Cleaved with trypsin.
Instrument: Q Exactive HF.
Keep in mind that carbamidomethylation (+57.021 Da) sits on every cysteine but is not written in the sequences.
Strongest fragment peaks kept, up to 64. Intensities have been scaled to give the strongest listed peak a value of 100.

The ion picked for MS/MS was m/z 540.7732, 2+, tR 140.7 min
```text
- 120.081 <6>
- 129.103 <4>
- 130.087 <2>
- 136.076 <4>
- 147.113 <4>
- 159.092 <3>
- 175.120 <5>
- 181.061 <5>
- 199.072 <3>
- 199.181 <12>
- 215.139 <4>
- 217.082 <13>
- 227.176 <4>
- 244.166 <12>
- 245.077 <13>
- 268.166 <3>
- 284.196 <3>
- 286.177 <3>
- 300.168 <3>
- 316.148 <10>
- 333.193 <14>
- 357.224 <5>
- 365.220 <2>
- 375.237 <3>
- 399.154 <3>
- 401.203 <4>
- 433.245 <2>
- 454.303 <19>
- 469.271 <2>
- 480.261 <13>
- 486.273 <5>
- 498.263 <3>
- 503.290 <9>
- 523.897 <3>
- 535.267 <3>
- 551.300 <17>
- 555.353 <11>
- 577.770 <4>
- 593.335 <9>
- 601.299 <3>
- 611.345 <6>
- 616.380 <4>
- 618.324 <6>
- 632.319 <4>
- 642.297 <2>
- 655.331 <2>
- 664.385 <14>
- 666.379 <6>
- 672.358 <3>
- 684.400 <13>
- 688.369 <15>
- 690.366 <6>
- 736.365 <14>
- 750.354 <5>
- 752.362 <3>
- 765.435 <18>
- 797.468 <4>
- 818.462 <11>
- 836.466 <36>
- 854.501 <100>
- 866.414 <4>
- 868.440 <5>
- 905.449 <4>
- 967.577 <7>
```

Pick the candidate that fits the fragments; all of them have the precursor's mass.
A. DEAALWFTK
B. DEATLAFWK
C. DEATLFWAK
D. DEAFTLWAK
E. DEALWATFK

Answer: B
How many b and y ions does each candidate match? 4 for A, 8 for B, 6 for C, 4 for D and 4 for E.

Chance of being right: 0.99
Ion assignments: 147.113 y1 | 333.193 y2 | 480.261 y3 | 551.300 y4 | 664.385 y5 | 765.435 y6 | 836.466 y7 | 245.077 b2 | 129.103 y1-H2O | 130.087 y1-NH3 | 818.462 y7-H2O | 399.154 b4-H2O | 217.082 a2 | 268.166 internal-ATL-H2O | 286.177 internal-ATL | 433.245 internal-TLAF | 120.081 imm(F) | 159.092 imm(W)
Probable second peptide in the scan: LLGIETPLPK/2 at m/z 540.84, with 227.176 b2 | 244.166 y2 | 284.196 b3 | 454.303 y4 | 555.353 y5 | 854.501 y8 | 967.577 y9